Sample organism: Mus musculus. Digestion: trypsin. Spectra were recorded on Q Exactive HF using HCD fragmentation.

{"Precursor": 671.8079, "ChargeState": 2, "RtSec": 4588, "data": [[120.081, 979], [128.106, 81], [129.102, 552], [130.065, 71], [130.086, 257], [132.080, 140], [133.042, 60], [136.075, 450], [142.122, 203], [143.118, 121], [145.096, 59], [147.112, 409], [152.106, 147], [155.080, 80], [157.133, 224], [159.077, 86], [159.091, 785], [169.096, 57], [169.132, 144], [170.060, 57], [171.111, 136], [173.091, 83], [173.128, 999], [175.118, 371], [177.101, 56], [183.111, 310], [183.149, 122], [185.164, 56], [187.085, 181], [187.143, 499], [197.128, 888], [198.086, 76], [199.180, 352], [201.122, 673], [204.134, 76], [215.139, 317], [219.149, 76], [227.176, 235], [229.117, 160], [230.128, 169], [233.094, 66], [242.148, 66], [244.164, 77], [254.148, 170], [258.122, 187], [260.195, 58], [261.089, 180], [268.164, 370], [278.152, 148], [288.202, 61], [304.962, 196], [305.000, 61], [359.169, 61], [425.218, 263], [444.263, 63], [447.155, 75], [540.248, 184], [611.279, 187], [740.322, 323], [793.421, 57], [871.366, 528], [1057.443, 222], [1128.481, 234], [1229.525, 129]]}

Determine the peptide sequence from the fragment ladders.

From precursor m/z 671.8079 and charge 2+, the neutral mass comes to 1341.601 Da.

In the y series, reading runs from the C-terminus and begins at water plus a proton (19.018):
y1 147.112: +128.094 = K
y2 278.152: +131.040 = M
y3 425.218: +147.066 = F
y4 540.248: +115.030 = D
y5 611.279: +71.031 = A
y6 740.322: +129.043 = E
y7 871.366: +131.044 = M
y8 1057.443: +186.077 = W
y9 1128.481: +71.038 = A
y10 1229.525: +101.044 = T
The gap from the last y ion to the whole peptide (MH+) is 113.08, which corresponds to L/I

Peptide matched to the spectrum: LTAWMEADFMK, computed mass 1341.610 Da. Note that the steps do not separate L from I.

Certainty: near certain
Identified fragments: 120.081 [immonium F], 197.128 [b2-H2O], 159.091 [immonium W], 129.102 [y1-H2O], 871.366 [y7], 187.143 [a2], 147.112 [y1], 268.164 [b3-H2O], 740.322 [y6], 215.139 [b2], 425.218 [y3], 130.086 [y1-NH3], 1128.481 [y9], 1057.443 [y8], 258.122 [AW internal], 611.279 [y5], 540.248 [y4], 261.089 [ME internal], 230.128 [AW-CO internal], 278.152 [y2], 1229.525 [y10], 173.091 [TA internal], 155.080 [TA-H2O internal], 447.155 [MEAD internal], 233.094 [ME-CO internal], 359.169 [TAW internal], 145.096 [TA-CO internal]